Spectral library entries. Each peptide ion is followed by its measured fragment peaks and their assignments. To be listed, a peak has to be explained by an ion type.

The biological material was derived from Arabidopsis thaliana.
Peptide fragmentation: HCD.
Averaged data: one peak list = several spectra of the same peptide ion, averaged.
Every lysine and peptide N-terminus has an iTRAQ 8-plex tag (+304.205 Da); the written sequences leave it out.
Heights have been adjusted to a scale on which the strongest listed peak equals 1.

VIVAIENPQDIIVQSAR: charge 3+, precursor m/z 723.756
102.054,0.08 <immonium E>
158.092,0.10 <y1-NH3+>
175.119,0.28 <y1+>
198.123,0.06 <PQ-CO internal>
201.123,0.08 <DI-CO internal>
226.081,0.07 <EN-H2O internal>
226.118,0.20 <PQ internal>
228.134,0.06 <VQ internal>
229.120,0.08 <DI internal>
244.092,0.10 <EN internal>
305.209,0.11 <tag ion>
316.161,0.06 <y3-NH3+>
333.188,0.09 <y3+>
341.145,0.48 <ENP internal>
342.202,0.07 <DII internal>
376.282,0.12 <a1+>
404.277,1.00 <b1+>
454.228,0.10 <IENP internal>
461.246,0.11 <y4+>
489.366,0.07 <a2+>
517.361,0.74 <b2+>
560.314,0.21 <y5+>
616.429,0.49 <b3+>
673.398,0.23 <y6+>
687.467,0.44 <b4+>
786.482,0.23 <y7+>
901.510,0.25 <y8+>
Probability: 99%

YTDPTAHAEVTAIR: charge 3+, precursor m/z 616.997
110.071,1.00 <immonium H>
136.075,0.13 <immonium Y>
158.092,0.06 <y1-NH3+>
173.091,0.04 <TA internal>
175.118,0.29 <y1+>
181.104,0.17 <AH-CO internal>
201.086,0.06 <AE internal>
201.123,0.03 <VT internal>
209.102,0.24 <AH internal>
271.176,0.10 <y2-NH3+>
280.139,0.03 <AHA internal>
288.202,0.03 <y2+>
305.208,0.06 <tag ion>
320.135,0.07 <HAE-H2O internal>
338.145,0.05 <HAE internal>
342.212,0.05 <y3-NH3+>
359.240,0.04 <y3+>
401.202,0.04 <AEVT internal>
409.188,0.03 <AHAE internal>
440.276,0.07 <a1+>
448.749,0.07 <y8++>
460.286,0.06 <y4+>
468.272,0.20 <b1+>
551.306,0.05 <b2-H2O+>
559.354,0.14 <y5+>
569.318,0.05 <b2+>
666.335,0.04 <b3-H2O+>
670.383,0.03 <y6-H2O+>
684.346,0.49 <b3+>
688.397,0.19 <y6+>
759.434,0.38 <y7+>
864.434,0.04 <b5-H2O+>
896.492,0.09 <y8+>
953.487,0.04 <b6+>
967.528,0.04 <y9+>
Probability: 99%

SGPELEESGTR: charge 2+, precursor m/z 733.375
158.092,0.24 <y1-NH3+>
175.119,1.00 <y1+>
259.140,0.08 <y2-NH3+>
276.167,0.06 <y2+>
284.124,0.13 <GPE internal>
316.160,0.08 <y3-NH3+>
333.187,0.09 <y3+>
340.186,0.12 <PEL internal>
392.242,0.16 <b1+>
403.192,0.08 <y4-NH3+>
420.220,0.47 <y4+>
449.262,0.11 <b2+>
531.250,0.06 <y5-H2O+>
549.263,0.27 <y5+>
647.364,0.07 <a4+>
675.358,0.17 <b4+>
678.306,0.11 <y6+>
791.390,0.25 <y7+>
902.419,0.06 <y8-H2O+>
1017.480,0.12 <y9+>
1074.507,0.15 <y10+>
Probability: 99%